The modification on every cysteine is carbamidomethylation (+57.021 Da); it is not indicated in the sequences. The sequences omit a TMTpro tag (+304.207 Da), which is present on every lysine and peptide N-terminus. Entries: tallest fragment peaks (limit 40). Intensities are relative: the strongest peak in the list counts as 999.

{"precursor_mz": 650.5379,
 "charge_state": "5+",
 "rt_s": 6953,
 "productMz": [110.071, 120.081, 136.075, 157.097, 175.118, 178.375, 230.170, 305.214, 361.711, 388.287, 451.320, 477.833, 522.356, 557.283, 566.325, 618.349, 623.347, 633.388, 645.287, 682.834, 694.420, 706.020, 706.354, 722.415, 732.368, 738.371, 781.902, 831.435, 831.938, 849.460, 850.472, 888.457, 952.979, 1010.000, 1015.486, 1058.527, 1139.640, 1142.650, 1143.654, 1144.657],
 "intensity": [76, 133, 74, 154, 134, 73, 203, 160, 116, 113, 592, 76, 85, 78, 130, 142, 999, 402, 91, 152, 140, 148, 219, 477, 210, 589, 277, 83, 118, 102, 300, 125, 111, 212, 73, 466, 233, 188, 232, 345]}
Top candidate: GFGGVQVSPPNENVVVHNPSRPWWER, 0.99
Modified residues: only the fixed ones | Molecular formula: C141[13C]7H219N41[15N]2O40 | Calculated mass: 3247.6600 Da | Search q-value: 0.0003 | Order not fixed by the main ion series: G1-G3, V7-S8, H17-N18, P19-E25
Fragment ions:
175.118 y1
557.283 y8(2+)
682.834 y10(2+)
732.368 y11(2+)
781.902 y12(2+)
831.435 y13(2+)
888.457 y14(2+)
952.979 y15(2+)
1010.000 y16(2+)
1058.527 y17(2+)
706.020 y17(3+)
738.371 y18(3+)
566.325 b3
623.347 b4
722.415 b5
850.472 b6
694.420 a5
157.097 internal GV
110.071 immonium H
120.081 immonium F
305.214 intact tag
706.354 y17(3+) M+1
831.938 y13(2+) M+1

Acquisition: The biological source of the sample is Mus musculus. Conditions of this sample: material: pancreas tissue; extract: phosphopeptide enrichment (Fe-NTA). The proteins were cleaved with trypsin. Acquisition details: instrument Orbitrap Fusion Lumos, fragmentation HCD.